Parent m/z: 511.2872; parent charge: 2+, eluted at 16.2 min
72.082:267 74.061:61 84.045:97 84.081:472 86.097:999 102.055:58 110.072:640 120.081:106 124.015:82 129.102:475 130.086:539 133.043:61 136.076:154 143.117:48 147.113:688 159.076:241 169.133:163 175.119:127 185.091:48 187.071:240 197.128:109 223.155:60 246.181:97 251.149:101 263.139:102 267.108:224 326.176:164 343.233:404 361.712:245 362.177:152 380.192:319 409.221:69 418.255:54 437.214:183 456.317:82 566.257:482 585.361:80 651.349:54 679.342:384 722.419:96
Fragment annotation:
86.097,immonium L/I
147.113,y1
110.072,immonium H
130.086,y1-NH3
566.257,b5
129.102,y1-H2O
84.081,immonium K-NH3
343.233,y3
679.342,b6
380.192,LHE internal
72.082,immonium V
361.712,y6^2+
159.076,a2
187.071,b2
267.108,HE internal
437.214,b4
169.133,PV-CO internal
197.128,PV internal
251.149,LH internal
246.181,y2
84.045,immonium E-H2O
722.419,y6
456.317,y4
585.361,y5
409.221,a4
223.155,LH-CO internal
102.055,immonium E
418.255,y7^2+
651.349,a6
Likeliest peptide: DALHEIPVK [firm]
Calculated mass: 1020.5604 Da
Matched intensity: 88%
Bonds covered: 7 of 8
From protein: Insulin-like growth factor-binding protein 7 (IGFBP7, Q16270)
Location: 267-275
Protein's organism: Homo sapiens
Cleavage: one end was not made by the enzyme
Order not shown by the fragments: D1-A2

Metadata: Species of origin: Homo sapiens. The digest was prepared with trypsin. Fragmentation by HCD; spectra measured on Q Exactive.